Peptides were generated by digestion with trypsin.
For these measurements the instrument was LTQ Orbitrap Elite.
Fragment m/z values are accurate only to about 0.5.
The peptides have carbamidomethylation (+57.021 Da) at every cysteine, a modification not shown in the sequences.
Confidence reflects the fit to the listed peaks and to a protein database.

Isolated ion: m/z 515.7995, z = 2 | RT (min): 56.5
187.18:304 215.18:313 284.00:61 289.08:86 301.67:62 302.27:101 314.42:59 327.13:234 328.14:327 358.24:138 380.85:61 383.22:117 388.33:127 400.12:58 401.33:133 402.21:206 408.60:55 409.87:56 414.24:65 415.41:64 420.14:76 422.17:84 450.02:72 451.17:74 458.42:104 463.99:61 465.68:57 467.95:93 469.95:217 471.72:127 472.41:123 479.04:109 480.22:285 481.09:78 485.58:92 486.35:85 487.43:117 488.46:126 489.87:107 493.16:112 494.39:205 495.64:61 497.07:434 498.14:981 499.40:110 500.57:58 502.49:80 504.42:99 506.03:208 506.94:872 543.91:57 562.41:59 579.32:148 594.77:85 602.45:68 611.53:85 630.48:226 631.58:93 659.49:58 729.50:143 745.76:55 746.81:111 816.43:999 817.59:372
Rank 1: TLSVDLLNR (99%)
Mods: none
Monoisotopic mass: 1029.5819 Da
Cleavages seen: 5 of 8
Neutral mass: 1029.584 Da
Residues whose order the peaks leave open: T1-L2, D5-L6, N8-R9
Explained peaks: y7 = 816.43 | precursor-H2O++ = 506.94 | y7 M+1 = 817.59 | b2 = 215.18 | a2 = 187.18 | y5 = 630.48 | y3 = 402.21 | y6 = 729.50 | b4 = 401.33 | b4-H2O = 383.22 | b3 = 302.27 | y5 M+1 = 631.58 | y2 = 289.08 | b6-H2O = 611.53